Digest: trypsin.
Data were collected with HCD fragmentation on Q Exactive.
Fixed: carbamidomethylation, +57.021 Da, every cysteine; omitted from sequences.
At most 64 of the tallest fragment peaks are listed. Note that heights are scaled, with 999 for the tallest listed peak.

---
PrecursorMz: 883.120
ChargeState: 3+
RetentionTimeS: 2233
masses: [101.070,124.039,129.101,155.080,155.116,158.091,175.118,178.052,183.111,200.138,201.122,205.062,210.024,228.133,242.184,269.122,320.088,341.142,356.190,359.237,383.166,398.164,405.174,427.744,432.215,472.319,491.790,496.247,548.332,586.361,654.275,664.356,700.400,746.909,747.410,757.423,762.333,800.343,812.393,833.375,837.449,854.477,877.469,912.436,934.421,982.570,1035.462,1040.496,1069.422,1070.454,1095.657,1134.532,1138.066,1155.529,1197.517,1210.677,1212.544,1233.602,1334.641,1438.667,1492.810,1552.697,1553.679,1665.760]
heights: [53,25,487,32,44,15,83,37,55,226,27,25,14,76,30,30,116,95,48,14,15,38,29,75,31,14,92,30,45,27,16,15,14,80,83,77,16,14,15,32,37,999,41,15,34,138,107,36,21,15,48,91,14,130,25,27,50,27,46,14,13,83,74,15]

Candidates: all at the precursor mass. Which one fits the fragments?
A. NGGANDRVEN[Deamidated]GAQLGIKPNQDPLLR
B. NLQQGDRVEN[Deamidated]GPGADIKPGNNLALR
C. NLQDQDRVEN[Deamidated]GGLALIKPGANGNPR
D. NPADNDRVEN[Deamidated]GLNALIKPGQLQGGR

The answer is B. Matched b and y ions stand at 1 for A, 23 for B, 3 for C and 2 for D.

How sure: 0.98
Peak identities: {"175.118": "y1", "359.237": "y3", "472.319": "y4", "586.361": "y5", "700.400": "y6", "757.423": "y7", "854.477": "y8", "427.744": "y8^2+", "982.570": "y9", "491.790": "y9^2+", "1095.657": "y10", "548.332": "y10^2+", "1210.677": "y11", "1492.810": "y15", "746.909": "y15^2+", "228.133": "b2", "356.190": "b3", "812.393": "b7", "1040.496": "b9", "1155.529": "b10", "1212.544": "b11", "1552.697": "b15", "1665.760": "b16", "158.091": "y1-17", "837.449": "y8-17", "1138.066": "y22-17^2+", "200.138": "a2", "155.080": "GP internal", "242.184": "IK internal", "269.122": "PGN internal", "341.142": "PGAD internal", "383.166": "PGNN internal", "496.247": "PGNNL internal", "101.070": "imm. Q", "747.410": "y15^2+ isotope"}